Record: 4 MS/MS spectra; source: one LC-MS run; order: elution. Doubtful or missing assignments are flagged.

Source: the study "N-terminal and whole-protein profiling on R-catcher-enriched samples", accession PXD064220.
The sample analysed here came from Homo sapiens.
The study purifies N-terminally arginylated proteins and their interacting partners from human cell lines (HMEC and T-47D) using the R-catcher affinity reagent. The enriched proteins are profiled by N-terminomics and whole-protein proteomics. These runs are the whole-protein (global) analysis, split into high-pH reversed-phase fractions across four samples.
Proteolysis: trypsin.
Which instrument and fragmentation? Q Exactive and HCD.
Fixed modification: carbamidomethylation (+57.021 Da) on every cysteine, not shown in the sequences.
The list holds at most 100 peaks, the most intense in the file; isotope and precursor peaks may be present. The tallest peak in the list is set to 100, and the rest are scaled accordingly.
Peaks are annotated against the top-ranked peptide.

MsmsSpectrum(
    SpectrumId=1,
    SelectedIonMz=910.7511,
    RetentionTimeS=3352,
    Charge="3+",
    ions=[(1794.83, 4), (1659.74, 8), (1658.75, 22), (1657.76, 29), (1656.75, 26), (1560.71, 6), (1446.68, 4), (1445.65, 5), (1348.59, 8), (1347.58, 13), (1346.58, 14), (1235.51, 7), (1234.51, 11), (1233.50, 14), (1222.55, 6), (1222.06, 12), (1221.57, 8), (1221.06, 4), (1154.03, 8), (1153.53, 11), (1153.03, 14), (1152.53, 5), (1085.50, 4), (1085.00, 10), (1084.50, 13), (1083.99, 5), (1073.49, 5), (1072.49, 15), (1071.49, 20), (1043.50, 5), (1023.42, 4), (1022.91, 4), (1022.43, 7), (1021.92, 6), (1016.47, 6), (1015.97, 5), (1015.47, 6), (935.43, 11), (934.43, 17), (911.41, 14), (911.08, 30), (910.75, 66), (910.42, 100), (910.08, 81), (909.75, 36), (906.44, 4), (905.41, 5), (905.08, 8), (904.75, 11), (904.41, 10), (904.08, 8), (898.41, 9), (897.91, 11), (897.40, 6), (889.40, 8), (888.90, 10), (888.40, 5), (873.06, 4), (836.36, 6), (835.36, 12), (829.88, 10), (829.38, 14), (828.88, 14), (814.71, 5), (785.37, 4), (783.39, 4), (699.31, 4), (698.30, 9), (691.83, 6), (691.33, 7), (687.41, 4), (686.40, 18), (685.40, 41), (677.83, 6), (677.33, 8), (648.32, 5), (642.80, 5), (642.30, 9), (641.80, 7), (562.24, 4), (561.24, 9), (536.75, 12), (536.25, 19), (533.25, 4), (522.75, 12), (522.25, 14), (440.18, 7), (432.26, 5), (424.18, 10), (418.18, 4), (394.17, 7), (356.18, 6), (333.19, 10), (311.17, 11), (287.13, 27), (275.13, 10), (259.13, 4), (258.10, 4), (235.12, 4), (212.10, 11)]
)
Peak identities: 1071.49 (b(19)-H2O^2+); 910.42 (precursor^3+); 910.75 (precursor^3+ 13C); 911.08 (precursor^3+ 13C2); 911.41 (precursor^3+ 13C3)
ID: SDSGDSFHHSSLFETQRQLHEER selected as M+1, doubtful, 30%
Observed mass: 2729.231 Da (M+1 peak)

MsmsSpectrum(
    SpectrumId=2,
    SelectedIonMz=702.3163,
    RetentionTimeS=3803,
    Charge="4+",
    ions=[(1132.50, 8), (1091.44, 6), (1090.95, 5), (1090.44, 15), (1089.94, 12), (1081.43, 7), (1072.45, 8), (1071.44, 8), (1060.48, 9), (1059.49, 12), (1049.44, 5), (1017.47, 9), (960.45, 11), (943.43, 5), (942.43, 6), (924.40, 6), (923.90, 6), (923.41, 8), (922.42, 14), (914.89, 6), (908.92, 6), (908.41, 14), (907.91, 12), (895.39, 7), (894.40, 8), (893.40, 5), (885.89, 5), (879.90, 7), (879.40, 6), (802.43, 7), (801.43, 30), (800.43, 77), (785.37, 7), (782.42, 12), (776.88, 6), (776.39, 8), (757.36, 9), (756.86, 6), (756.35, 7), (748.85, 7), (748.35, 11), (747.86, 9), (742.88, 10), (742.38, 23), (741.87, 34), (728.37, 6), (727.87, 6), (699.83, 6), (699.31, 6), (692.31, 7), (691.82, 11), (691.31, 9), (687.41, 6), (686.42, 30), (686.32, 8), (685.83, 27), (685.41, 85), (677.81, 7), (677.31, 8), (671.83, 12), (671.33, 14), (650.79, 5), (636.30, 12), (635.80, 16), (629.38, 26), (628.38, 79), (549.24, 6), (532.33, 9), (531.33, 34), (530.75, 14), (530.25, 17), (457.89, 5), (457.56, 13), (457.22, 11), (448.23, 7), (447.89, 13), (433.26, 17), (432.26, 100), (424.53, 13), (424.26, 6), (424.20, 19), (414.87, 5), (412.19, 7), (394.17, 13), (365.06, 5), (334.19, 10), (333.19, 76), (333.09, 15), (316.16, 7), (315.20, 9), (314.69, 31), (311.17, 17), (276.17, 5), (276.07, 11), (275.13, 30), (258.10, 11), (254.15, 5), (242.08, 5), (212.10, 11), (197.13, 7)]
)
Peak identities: no ion series assigned
ID: unknown
Observed mass: 2805.236 Da

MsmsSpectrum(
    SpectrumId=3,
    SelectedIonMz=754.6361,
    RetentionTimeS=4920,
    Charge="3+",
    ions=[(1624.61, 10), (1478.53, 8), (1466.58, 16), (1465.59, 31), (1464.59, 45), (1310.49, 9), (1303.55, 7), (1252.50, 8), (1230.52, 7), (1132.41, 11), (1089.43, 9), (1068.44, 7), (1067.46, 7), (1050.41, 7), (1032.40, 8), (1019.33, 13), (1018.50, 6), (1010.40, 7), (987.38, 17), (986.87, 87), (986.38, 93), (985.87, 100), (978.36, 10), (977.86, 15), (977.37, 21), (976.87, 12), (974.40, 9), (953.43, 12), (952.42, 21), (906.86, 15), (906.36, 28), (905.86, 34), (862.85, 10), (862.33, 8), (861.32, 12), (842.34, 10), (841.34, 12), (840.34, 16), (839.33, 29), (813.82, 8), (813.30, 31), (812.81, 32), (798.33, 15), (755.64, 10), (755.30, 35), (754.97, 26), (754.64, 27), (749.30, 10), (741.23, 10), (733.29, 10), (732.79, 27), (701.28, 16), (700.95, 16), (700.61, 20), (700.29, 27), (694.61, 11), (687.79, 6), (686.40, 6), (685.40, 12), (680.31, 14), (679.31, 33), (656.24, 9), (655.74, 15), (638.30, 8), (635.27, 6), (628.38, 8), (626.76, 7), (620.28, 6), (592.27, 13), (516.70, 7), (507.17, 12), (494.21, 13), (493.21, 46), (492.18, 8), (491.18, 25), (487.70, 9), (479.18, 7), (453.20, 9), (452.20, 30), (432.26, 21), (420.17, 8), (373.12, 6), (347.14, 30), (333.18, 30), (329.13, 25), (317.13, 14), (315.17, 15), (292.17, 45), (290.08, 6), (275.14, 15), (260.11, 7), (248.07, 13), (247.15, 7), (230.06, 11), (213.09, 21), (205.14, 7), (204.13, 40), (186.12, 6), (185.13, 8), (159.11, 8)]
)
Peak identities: 204.13 (y(2)); 333.18 (y(3)); 493.21 (y(4)); 592.27 (y(5)); 679.31 (y(6)); 839.33 (y(7)); 420.17 (y(7)^2+); 952.42 (y(8)); 1089.43 (y(9)); 1252.50 (y(10)); 626.76 (y(10)^2+); 1464.59 (y(12)); 732.79 (y(12)^2+); 1624.61 (y(13)); 812.81 (y(13)^2+); 905.86 (y(15)^2+); 985.87 (y(16)^2+); 700.29 (y(17)^3+); 292.17 (b(2)); 452.20 (b(3)); 638.30 (b(5)); 798.33 (b(6)); 1010.40 (b(8)); 1310.49 (b(10)); 655.74 (b(10)^2+); 186.12 (y(2)-H2O); 315.17 (y(3)-H2O); 976.87 (y(16)-H2O^2+); 977.37 (y(16)-NH3^2+); 275.14 (b(2)-NH3); 620.28 (b(5)-H2O); 754.64 (precursor^3+); 213.09 (int(PD)); 230.06 (int(CS-H2O)); 248.07 (int(CS)); 260.11 (int(VC)); 290.08 (int(CE)); 329.13 (int(CSV-H2O)); 347.14 (int(CSV)); 373.12 (int(CPD)); 507.17 (int(CSVC)); 205.14 (y(2) 13C); 453.20 (b(3) 13C); 494.21 (y(4) 13C); 656.24 (b(10)^2+ 13C); 680.31 (y(6) 13C); 700.61 (y(17)^3+ 13C); 700.95 (y(17)^3+ 13C2); 701.28 (y(17)^3+ 13C3); 754.97 (precursor^3+ 13C); 755.30 (precursor^3+ 13C2); 755.64 (precursor^3+ 13C3); 813.30 (y(13)^2+ 13C); 840.34 (y(7) 13C); 841.34 (y(7) 13C2); 842.34 (y(7) 13C3); 906.36 (y(15)^2+ 13C); 906.86 (y(15)^2+ 13C2); 953.43 (y(8) 13C); 977.86 (y(16)-NH3^2+ 13C); 978.36 (y(16)-NH3^2+ 13C2); 986.38 (y(16)^2+ 13C); 986.87 (y(16)^2+ 13C2); 987.38 (y(16)^2+ 13C3); 1465.59 (y(12) 13C); 1466.58 (y(12) 13C2)
ID: YKCSVCPDYDLCSVCEGK and a sodium ion in place of a proton (+21.982 Da), position not fixed by the fragments, fairly confident, 90%
Taxon: Homo sapiens; Observed mass: 2260.886 Da

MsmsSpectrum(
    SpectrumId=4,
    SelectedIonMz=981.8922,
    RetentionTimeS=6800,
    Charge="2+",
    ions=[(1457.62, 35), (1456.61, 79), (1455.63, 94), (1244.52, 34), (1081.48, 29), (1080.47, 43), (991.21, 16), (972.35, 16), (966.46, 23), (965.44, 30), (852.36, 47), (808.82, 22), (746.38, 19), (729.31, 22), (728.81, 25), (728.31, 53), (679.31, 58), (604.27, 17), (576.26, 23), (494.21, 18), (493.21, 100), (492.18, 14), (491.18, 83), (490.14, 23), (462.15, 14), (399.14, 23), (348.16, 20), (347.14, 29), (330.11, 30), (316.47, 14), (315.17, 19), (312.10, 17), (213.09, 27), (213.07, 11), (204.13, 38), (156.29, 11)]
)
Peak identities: no ion series assigned
ID: no confident match
Observed mass: 1961.770 Da